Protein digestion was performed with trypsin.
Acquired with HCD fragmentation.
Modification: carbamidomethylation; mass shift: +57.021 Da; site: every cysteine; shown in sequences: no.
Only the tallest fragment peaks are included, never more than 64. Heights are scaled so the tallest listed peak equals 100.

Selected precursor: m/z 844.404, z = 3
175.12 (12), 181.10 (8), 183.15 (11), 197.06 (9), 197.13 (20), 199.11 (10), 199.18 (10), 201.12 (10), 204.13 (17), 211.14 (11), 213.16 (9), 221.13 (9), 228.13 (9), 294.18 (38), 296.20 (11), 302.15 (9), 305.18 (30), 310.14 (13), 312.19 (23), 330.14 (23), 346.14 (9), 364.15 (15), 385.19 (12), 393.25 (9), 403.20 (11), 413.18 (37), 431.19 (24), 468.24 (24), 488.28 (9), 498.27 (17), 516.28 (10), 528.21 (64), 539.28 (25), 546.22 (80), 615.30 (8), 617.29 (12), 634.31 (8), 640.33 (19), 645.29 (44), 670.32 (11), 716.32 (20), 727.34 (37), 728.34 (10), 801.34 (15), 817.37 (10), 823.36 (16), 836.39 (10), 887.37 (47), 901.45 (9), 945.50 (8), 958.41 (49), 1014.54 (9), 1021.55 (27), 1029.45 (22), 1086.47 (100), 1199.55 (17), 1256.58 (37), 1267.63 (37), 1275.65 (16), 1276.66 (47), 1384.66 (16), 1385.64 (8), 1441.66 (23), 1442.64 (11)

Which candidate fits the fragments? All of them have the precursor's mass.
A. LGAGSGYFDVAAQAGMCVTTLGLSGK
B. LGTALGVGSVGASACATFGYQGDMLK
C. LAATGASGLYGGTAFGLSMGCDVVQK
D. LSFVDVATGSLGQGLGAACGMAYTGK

D fits best. How many b and y ions does each candidate match? 1 for A, 0 for B, 1 for C and 15 for D.

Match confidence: 0.90
Peak assignments:
- 201.12: b2
- 204.13: y2
- 228.13: int GLG
- 305.18: y3
- 468.24: y4
- 539.28: y5
- 670.32: y6
- 727.34: y7
- 887.37: y8
- 958.41: y9
- 1029.45: y10
- 1086.47: y11
- 1199.55: y12
- 1256.58: y13
- 1275.65: b13
- 1441.66: y15